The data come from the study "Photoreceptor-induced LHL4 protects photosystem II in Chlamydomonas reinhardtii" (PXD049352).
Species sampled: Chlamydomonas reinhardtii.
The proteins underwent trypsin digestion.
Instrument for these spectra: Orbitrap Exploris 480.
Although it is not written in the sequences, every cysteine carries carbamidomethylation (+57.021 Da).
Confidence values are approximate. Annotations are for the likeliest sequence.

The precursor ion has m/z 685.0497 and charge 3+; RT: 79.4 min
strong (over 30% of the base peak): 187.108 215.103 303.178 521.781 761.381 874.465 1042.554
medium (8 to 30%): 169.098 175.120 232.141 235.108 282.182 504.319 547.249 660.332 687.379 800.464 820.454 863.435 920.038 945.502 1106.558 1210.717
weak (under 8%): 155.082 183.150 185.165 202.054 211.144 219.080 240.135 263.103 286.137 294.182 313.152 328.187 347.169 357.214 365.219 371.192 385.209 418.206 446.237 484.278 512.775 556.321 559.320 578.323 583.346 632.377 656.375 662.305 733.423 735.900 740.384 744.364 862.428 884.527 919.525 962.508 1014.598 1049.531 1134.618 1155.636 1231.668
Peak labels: 820.454 -> y8, 175.120 -> y1, 687.379 -> y14^2, 484.278 -> b5, 919.525 -> b10, 1231.668 -> y12, 733.423 -> y7, 385.209 -> b4, 632.377 -> y6, 735.900 -> y15^2, 286.137 -> b3, 583.346 -> b6, 357.214 -> a4, 1134.618 -> b12
Peptide candidates: {"LGDVVVPAAPSQVSTSVSAIR": "90%"}
Mods: none
Formula: C89H153N25O30
Monoisotopic mass: 2052.1215 Da
Precursor mass error: +2.8 ppm
Matched intensity: 13%
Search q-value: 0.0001
Source protein: Peptidase M50 domain-containing protein (CHLRE_03g144164v5, A8J375)
Location: 286-306
Taxon: Chlamydomonas reinhardtii
Precursor neutral mass: 2052.127 Da
Order not shown by the fragments: L1-D3, S11-Q12, S16-I20
Further peaks fit a co-eluting peptide: DVLPALTLEDQR, charge 2, m/z 685.37; its peaks: 215.103 -> b2, 303.178 -> y2, 328.187 -> b3, 418.206 -> y3, 547.249 -> y4, 660.332 -> y5, 761.381 -> y6, 874.465 -> y7, 945.502 -> y8, 1042.554 -> y9, 1155.636 -> y10